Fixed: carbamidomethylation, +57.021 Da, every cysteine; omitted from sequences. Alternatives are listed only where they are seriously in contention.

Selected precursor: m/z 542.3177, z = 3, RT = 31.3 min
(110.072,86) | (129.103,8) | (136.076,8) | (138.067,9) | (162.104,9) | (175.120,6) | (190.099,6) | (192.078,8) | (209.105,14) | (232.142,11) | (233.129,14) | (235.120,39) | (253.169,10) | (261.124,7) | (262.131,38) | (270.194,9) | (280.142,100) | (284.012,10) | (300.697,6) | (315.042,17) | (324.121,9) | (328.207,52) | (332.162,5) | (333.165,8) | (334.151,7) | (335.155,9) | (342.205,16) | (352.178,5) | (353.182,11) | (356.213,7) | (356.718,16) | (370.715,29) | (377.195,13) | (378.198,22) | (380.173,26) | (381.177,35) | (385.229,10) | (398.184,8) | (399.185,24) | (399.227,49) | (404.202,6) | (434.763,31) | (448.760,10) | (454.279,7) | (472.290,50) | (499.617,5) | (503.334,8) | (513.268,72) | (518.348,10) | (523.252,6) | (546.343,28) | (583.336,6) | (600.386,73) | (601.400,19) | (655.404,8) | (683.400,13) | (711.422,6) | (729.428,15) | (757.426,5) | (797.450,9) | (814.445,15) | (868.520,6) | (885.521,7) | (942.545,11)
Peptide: LRIYHGGVEPSLRK (secure, 99%)
PTMs: none
Elemental formula: C73H121N23O19
Monoisotopic mass: 1623.9209 Da
Precursor error: +6.4 ppm
Explained intensity: 36%
Bond coverage: 8 of 13
Residues whose order the peaks leave open: L1-R2, I3-Y4, S11-K14
Annotation: 503.33 y_4, 600.39 y_5 +P, 300.70 y_5^2+, 729.43 y_6 +E, 885.52 y_8 +GV, 942.55 y_9 +G, 270.19 b_2 +LR, 546.34 b_4 +IY, 683.40 b_5 +H, 342.21 b_5^2+, 370.72 b_6^2+ +G, 797.45 b_7 +G, 399.23 b_7^2+, 448.76 b_8^2+ +V, 129.10 y_1-H2O, 711.42 y_6-H2O, 356.21 y_6-H2O^2+, 253.17 b_2-NH3, 518.35 a_4, 655.40 a_5, 454.28 int(PSLR), 110.07 immonium H, 136.08 immonium Y

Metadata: Sample species: Homo sapiens. The digesting enzyme was trypsin. The technique used to fragment the peptides was HCD.